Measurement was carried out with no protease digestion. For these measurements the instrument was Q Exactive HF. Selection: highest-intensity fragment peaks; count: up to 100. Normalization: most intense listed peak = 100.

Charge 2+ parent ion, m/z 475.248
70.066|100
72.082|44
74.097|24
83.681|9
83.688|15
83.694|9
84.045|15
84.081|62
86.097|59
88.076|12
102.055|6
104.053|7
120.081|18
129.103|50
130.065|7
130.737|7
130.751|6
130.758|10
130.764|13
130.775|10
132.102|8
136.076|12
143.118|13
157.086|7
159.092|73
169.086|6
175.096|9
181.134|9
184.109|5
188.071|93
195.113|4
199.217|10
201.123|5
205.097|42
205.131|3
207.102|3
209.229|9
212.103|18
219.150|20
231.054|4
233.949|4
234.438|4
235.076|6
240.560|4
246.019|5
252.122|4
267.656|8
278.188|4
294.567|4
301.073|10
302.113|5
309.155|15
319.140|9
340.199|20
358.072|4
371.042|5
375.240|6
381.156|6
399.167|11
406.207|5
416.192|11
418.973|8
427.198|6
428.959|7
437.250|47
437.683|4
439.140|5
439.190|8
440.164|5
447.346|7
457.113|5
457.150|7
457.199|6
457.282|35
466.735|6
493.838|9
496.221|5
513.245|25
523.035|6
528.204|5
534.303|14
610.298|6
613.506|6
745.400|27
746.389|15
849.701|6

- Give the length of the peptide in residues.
  9 residues.

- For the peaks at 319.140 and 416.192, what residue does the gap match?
  Delta = 97.052; match: proline (P) (residue mass 97.053).

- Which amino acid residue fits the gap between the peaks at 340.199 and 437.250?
  Difference 97.051, in line with proline (P) (residue mass 97.053).

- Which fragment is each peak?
  205.097: y1+, 319.140: y2+, 416.192: y3+, 513.245: y4+, 610.298: y5+, 340.199: b4+, 437.250: b5+, 534.303: b6+, 267.656: b6++, 745.400: b8+, 302.113: y2-NH3+, 399.167: y3-NH3+, 496.221: y4-NH3+, 466.735: p-NH3++, 212.103: internal-GGP, 309.155: internal-PPN, 406.207: internal-PPPN, 70.066: immonium P, 84.081: immonium K-NH3, 159.092: immonium W

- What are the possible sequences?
  1. KGGPPPPNW, 99%

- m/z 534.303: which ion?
  Ion b6+ is the peak at m/z 534.303: the first 6 residues (KGGPPP), charge 1+.

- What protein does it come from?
  Catenin delta-1 (CTNND1, O60716), residues 355 to 363.

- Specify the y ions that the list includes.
  y1, y2, y3, y4 and y5.